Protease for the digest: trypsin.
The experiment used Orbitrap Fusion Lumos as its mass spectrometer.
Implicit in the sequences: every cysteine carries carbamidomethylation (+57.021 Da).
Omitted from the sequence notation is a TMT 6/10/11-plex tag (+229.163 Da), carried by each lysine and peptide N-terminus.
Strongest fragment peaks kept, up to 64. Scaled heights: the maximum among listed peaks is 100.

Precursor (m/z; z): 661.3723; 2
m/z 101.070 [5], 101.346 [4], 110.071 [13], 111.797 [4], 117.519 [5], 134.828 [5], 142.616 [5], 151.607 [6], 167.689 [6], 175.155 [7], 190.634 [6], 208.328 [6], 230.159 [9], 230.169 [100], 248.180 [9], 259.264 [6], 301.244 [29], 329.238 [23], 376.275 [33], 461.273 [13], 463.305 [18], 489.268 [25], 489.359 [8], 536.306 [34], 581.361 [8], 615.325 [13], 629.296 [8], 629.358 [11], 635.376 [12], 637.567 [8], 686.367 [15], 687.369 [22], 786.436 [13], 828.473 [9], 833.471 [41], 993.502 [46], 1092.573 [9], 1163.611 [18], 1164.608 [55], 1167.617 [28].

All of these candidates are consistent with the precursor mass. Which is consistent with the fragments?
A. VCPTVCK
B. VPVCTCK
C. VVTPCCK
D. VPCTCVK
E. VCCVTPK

The answer is A, VCPTVCK.

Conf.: near certain
Assigned peaks: {"y1": 376.275, "y2": 536.306, "y3": 635.376, "y5": 833.471, "y6": 993.502, "b1": 329.238, "b2": 489.268, "b4": 687.369, "b5": 786.436, "a1": 301.244, "a2": 461.273, "intact tag": 230.169}